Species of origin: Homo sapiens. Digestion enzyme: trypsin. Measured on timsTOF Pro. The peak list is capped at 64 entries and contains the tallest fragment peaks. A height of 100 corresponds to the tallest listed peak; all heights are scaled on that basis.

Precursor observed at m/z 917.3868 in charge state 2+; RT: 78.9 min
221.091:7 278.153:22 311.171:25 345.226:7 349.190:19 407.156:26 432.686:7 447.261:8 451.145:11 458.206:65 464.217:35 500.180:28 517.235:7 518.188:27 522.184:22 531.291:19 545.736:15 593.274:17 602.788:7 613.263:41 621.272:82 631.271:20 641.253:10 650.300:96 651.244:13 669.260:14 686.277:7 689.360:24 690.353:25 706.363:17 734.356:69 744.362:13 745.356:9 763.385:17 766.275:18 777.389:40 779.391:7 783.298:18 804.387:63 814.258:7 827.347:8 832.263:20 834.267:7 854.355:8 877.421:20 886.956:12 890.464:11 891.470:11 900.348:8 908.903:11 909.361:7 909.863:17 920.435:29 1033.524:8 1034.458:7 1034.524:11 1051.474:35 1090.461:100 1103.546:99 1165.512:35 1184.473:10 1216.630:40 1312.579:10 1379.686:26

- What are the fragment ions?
  - 278.15: y2 +MK
- 349.19: y3 +A
- 464.22: y4 +D
- 650.30: y5 +W
- 763.39: y6 +I
- 877.42: y7 +N
- 1051.47: y8 +C(pam)
- 1165.51: y9 +N
- 1312.58: y10 +F
- 407.16: b4
- 522.18: b5 +D
- 669.26: b6 +F
- 783.30: b7 +N
- 1184.47: b10 +C(pam)NI
- 1034.46: y8-NH3
- 517.24: y8-H2O²⁺
- 651.24: b6-H2O
- 766.28: b7-NH3
- 641.25: a6
- 451.15: internal GYDD

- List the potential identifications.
  AGYDDFNC(pam)NIWDAMK (prob. 0.99)

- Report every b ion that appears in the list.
  b4, b5, b6, b7 and b10.

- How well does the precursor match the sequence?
  Theoretical m/z = 917.3822, thus error = +5.0 ppm.

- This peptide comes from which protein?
  Guanine nucleotide-binding protein G(I)/G(S)/G(T) subunit beta-2 (GNB2, P62879), residues 287 to 301.

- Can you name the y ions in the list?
  y2, y3, y4, y5, y6, y7, y8, y9 and y10.